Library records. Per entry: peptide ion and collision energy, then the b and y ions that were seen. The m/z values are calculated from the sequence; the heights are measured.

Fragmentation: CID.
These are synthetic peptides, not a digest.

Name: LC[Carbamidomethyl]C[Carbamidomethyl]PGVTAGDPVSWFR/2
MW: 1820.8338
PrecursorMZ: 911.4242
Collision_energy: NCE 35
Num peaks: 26
274.12 2 b2
322.19 4 y2
434.15 17 b3
508.27 5 y3
568.28 1 y10 2+
588.23 2 b5
595.30 19 y4
687.30 34 b6
694.85 16 y13 2+
774.87 96 y14 2+
788.34 10 b7
791.42 72 y6
854.88 6 y15 2+
859.38 17 b8
963.47 44 y8
1031.43 28 b10
1034.51 35 y9
1135.55 100 y10
1227.55 13 b12
1234.62 6 y11
1291.64 6 y12
1314.58 4 b13
1388.70 95 y13
1500.66 6 b14
1548.73 14 y14
1647.73 4 b15

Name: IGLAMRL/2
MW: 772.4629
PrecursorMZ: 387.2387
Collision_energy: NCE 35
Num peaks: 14
132.10 1 y1
171.11 30 b2
284.20 30 b3
288.20 8 y2
302.19 39 y5 2+
321.69 14 b6 2+
330.70 2 y6 2+
355.23 18 b4
419.24 51 y3
486.27 3 b5
490.28 100 y4
603.36 72 y5
642.38 6 b6
660.39 69 y6

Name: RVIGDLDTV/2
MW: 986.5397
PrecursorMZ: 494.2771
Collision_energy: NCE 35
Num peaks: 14
219.13 17 y2
256.18 4 b2
334.16 5 y3
369.26 10 b3
385.21 5 b7 2+
426.28 13 b4
435.74 100 b8 2+
447.24 4 y4
541.31 9 b5
619.29 6 y6
654.39 13 b6
732.38 4 y7
769.42 33 b7
870.47 46 b8

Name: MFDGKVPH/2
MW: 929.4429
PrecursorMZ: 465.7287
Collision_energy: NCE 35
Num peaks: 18
156.08 13 y1
240.65 2 y4 2+
253.13 25 y2
269.16 3 y5 2+
279.12 27 b2
326.67 24 y6 2+
352.20 10 y3
388.19 3 b7 2+
394.14 16 b3
400.21 64 y7 2+
451.16 6 b4
480.29 3 y4
537.31 33 y5
579.26 9 b5
652.34 100 y6
678.33 18 b6
775.38 13 b7
799.41 26 y7

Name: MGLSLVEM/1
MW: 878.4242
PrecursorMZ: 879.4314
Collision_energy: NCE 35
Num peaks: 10
302.15 5 b3
378.17 3 y3
389.19 6 b4
491.25 4 y4
502.27 23 b5
578.29 6 y5
601.34 100 b6
691.37 5 y6
730.38 66 b7
748.39 11 y7

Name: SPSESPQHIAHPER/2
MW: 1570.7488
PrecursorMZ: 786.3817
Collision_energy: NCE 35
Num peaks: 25
272.12 2 b3
304.16 3 y2
401.17 87 b4
488.20 13 b5
538.27 57 y4
542.79 5 y9 2+
586.30 42 y10 2+
609.31 51 y5
650.82 14 y11 2+
694.34 70 y12 2+
699.33 9 b13 2+
713.31 9 b7
722.39 41 y6
742.87 21 y13 2+
850.37 18 b8
859.45 30 y7
963.45 54 b9
987.51 16 y8
1034.49 35 b10
1084.56 69 y9
1171.55 100 b11
1268.60 2 b12
1300.64 3 y11
1387.67 3 y12
1397.64 10 b13

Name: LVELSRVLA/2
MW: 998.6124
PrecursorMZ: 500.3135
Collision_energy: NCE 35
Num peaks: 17
203.14 6 y2
213.16 14 b2
302.21 1 y3
342.20 6 b3
349.71 3 b6 2+
394.24 4 y7 2+
399.25 14 b7 2+
455.29 16 b4
455.79 100 b8 2+
458.31 2 y4
542.32 2 b5
545.34 7 y5
658.42 10 y6
698.42 4 b6
787.47 32 y7
797.49 24 b7
886.54 2 y8

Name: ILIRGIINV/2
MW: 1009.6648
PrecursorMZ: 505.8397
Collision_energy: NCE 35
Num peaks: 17
227.18 22 b2
232.13 45 y2
340.26 2 b3
345.21 28 y3
392.76 6 y7 2+
447.30 76 b8 2+
449.30 3 y8 2+
458.30 1 y4
496.36 33 b4
515.32 5 y5
553.38 3 b5
666.47 48 b6
671.42 10 y6
779.55 100 b7
784.50 51 y7
893.59 15 b8
897.59 3 y8

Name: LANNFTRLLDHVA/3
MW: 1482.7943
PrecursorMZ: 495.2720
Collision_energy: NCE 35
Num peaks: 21
185.13 10 b2
189.12 1 y2
299.17 2 b3
326.18 2 y3
409.22 2 b7 2+
412.24 5 y7 2+
413.21 10 b4
441.21 10 y4
462.77 13 y8 2+
465.76 98 b8 2+
522.30 2 b9 2+
536.30 5 y9 2+
554.29 4 y5
560.28 1 b5
579.82 2 b10 2+
593.32 14 y10 2+
648.35 23 b11 2+
650.34 100 y11 2+
667.38 4 y6
685.86 62 y12 2+
697.88 48 b12 2+

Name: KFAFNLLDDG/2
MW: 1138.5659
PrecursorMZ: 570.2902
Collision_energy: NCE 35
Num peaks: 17
191.07 14 y2
276.17 4 b2
306.09 27 y3
347.21 13 b3
361.21 4 b6 2+
417.75 17 b7 2+
419.18 30 y4
475.26 10 b8 2+
494.28 30 b4
532.26 81 y5
608.32 16 b5
646.30 18 y6
721.40 73 b6
793.37 14 y7
834.49 100 b7
864.41 4 y8
949.51 64 b8

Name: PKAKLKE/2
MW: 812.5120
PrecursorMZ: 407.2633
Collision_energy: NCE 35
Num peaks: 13
148.06 8 y1
226.15 23 b2
276.16 7 y2
297.19 4 b3
333.74 100 b6 2+
358.74 19 y6 2+
389.24 24 y3
425.29 6 b4
517.33 6 y4
538.37 7 b5
588.37 74 y5
666.47 15 b6
716.47 13 y6

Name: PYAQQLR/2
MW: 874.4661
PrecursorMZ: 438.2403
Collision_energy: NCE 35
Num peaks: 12
175.12 4 y1
261.12 27 b2
288.20 6 y2
332.16 12 b3
389.71 4 y6 2+
416.26 10 y3
460.22 3 b4
544.32 20 y4
588.28 2 b5
615.36 100 y5
701.36 3 b6
778.42 24 y6

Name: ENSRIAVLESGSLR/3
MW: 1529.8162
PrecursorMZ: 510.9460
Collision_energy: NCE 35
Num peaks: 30
175.12 5 y1
216.63 8 y4 2+
244.09 2 b2
260.15 4 y5 2+
288.20 7 y2
300.66 1 b5 2+
324.67 7 y6 2+
336.18 7 b6 2+
375.24 18 y3
381.21 33 y7 2+
385.71 21 b7 2+
430.75 9 y8 2+
432.26 94 y4
442.25 65 b8 2+
466.26 4 y9 2+
487.23 4 b4
519.29 100 y5
550.29 58 b10 2+
578.80 2 b11 2+
600.31 4 b5
622.32 4 b12 2+
644.37 7 y12 2+
648.33 85 y6
671.35 8 b6
678.86 2 b13 2+
701.39 2 y13 2+
761.42 27 y7
770.42 32 b7
860.48 7 y8
883.50 11 b8